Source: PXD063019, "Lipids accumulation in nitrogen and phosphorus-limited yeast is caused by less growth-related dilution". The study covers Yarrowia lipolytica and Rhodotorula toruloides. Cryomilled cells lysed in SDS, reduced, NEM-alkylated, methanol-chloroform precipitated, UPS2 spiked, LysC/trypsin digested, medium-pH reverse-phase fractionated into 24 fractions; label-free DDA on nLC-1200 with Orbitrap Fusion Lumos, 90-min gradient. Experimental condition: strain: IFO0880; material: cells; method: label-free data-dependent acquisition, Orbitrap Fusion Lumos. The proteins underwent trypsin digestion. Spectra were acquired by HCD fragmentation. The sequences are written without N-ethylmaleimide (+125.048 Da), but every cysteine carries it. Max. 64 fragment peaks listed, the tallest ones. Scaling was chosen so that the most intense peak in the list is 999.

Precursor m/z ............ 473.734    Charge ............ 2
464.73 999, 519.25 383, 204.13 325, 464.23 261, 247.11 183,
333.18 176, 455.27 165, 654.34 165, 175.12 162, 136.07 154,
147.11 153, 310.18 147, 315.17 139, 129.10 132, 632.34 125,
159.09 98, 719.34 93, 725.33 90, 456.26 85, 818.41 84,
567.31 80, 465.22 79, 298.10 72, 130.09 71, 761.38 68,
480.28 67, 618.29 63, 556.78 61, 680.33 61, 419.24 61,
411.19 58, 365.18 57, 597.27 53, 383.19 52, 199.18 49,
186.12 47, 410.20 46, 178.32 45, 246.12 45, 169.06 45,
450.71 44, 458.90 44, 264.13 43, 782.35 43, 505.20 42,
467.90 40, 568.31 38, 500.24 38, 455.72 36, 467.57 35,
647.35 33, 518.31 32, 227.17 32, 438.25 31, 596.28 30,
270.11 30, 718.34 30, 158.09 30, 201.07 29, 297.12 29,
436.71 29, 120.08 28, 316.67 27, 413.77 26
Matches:
- QGELWEGK (99%)
Monoisotopic mass: 945.4556 Da
Bonds covered: 7 of 7
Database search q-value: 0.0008
Order taken from the database: none
Labelled peaks: y_1-H2O (129.10); y_1-NH3 (130.09); y_1 (147.11); a_2 (158.09); immonium W (159.09); b_2-NH3 (169.06); y_2-H2O (186.12); y_2 (204.13); b_3-H2O (297.12); b_3-NH3 (298.10); y_3-H2O (315.17); y_5(2+) (316.67); y_3 (333.18); b_4-H2O (410.20); b_4-NH3 (411.19); p-H2O(2+) (464.73); p-NH3(2+) (465.22); y_4 (519.25); b_5-H2O (596.28); b_5-NH3 (597.27); y_5 (632.34); b_6-H2O (725.33); y_6 (761.38); b_7-H2O (782.35); y_7 (818.41)